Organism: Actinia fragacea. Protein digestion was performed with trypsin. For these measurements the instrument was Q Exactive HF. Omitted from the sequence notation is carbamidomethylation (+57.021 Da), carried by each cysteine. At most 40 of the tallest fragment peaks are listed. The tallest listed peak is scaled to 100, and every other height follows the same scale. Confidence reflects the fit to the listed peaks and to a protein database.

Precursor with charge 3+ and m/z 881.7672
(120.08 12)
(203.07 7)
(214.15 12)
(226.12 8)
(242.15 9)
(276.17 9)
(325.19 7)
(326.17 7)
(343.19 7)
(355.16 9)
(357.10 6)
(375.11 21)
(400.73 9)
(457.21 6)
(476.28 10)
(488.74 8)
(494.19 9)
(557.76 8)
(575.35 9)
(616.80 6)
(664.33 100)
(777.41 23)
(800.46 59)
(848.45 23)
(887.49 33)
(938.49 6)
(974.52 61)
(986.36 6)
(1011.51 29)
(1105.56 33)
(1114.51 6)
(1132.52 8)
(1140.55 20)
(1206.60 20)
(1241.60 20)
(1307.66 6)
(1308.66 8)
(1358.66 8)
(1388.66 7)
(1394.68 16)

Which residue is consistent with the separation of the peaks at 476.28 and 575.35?
A gap of 99.07 fits valine (V), residue mass 99.07.

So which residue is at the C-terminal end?
It is arginine (R).

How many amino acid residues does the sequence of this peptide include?
Number of residues: 25.

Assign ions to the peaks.
- 974.52: y9
- 800.46: y7
- 1105.56: y10
- 887.49: y8
- 1206.60: y11
- 1394.68: y13
- 214.15: a2
- 476.28: y4
- 400.73: y7 2+
- 276.17: y2
- 242.15: b2
- 575.35: y5
- 1132.52: b11-H2O
- 1308.66: y12 13C
- 226.12: internal PQ
- 325.19: b3-H2O
- 326.17: b3-NH3
- 343.19: b3
- 1307.66: y12
- 457.21: b4-NH3

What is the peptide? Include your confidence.
1) QLTMSSIQSSSVSTTMSSPQVTVTR, 99%
Apparently also in the isolation window: SDGDFTEYALPEQYK [z=2] - b2 203.07, b4 375.11, y5 664.33, y6 777.41, y7 848.45, b9 986.36, y8 1011.51, y9 1140.55, y10 1241.60, y11 1388.66